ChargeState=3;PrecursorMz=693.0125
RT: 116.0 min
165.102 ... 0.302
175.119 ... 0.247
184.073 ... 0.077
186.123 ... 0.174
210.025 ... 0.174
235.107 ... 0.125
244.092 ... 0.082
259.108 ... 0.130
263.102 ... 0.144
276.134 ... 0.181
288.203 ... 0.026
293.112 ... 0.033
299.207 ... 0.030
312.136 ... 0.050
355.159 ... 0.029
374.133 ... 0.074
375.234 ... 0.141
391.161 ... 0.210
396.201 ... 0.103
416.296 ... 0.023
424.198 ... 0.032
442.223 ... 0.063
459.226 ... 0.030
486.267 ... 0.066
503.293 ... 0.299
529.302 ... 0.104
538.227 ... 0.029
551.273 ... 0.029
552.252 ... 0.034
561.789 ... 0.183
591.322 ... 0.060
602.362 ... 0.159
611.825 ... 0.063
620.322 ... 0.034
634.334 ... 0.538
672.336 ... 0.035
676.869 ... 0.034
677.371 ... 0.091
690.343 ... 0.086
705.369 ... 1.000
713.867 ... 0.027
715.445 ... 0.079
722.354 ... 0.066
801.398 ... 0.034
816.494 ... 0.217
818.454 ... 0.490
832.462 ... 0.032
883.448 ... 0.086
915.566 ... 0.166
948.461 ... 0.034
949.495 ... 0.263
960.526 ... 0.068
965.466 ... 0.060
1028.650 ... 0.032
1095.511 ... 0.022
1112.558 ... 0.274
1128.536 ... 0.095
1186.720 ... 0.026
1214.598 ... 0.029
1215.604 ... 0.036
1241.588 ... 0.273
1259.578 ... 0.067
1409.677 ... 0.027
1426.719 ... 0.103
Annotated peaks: 175.119 [y1], 186.123 [GK internal], 235.107 [DF-28 internal], 244.092 [QD internal], 259.108 [b2-17], 263.102 [DF internal], 276.134 [b2], 288.203 [y2], 293.112 [EY internal], 299.207 [LGK internal], 374.133 [b3-17], 375.234 [y3], 391.161 [b3], 486.267 [y4-17], 503.293 [y4], 538.227 [b4], 552.252 [KEYM internal], 634.334 [y5], 705.369 [y6], 713.867 [y12^2], 722.354 [b12^2], 818.454 [y7], 949.495 [y8], 965.466 [b8], 1112.558 [y9], 1128.536 [b9], 1259.578 [b10], 1426.719 [y12]
Peptide matches:
1. FQDFLGKEYMIAMQSLR - confident
Mods: none; Elemental formula: C94H145N23O26S2; Mass error: -0.8 ppm; Intensity explained: 63%; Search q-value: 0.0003; Protein's organism: Salmo salar

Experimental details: The material is from Salmo salar. Conditions of this sample: material: blood plasma. Digestion was done with trypsin. Instrument for these spectra: Q Exactive.